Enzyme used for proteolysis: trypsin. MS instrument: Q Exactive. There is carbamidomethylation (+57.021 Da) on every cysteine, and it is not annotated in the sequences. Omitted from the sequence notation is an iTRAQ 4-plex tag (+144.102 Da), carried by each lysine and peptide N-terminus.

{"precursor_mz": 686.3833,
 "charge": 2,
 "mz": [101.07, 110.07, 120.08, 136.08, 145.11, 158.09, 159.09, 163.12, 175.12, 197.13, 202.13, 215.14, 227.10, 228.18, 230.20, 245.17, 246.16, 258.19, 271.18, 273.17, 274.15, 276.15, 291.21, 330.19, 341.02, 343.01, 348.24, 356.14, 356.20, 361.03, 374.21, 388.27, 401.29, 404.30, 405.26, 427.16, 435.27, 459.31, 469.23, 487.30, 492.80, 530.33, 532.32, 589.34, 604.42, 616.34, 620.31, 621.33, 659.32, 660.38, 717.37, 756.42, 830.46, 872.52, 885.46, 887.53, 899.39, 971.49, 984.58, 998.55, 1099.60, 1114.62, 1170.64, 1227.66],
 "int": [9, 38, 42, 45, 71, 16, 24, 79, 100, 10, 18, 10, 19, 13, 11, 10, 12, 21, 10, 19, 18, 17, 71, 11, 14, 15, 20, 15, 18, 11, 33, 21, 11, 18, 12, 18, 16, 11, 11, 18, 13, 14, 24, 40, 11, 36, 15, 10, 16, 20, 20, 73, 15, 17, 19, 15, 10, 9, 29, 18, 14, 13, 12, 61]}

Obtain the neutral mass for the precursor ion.
Computed: 1370.752 Da. Method: (m/z − 1.00728) × 2.

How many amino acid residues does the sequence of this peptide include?
It contains 11 residues.

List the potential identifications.
GATLEPEELLR - 99%

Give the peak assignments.
145.11 intact tag
158.09 y1-NH3
175.12 y1
202.13 b1
245.17 a2
271.18 y2-NH3
273.17 b2
330.19 y5^2
356.14 internal EPE
356.20 b3-H2O
374.21 b3
401.29 y3
459.31 a4
469.23 internal LEPE
487.30 b4
530.33 y4
616.34 b5
756.42 y6
885.46 y7
971.49 b8
998.55 y8
1099.60 y9
1170.64 y10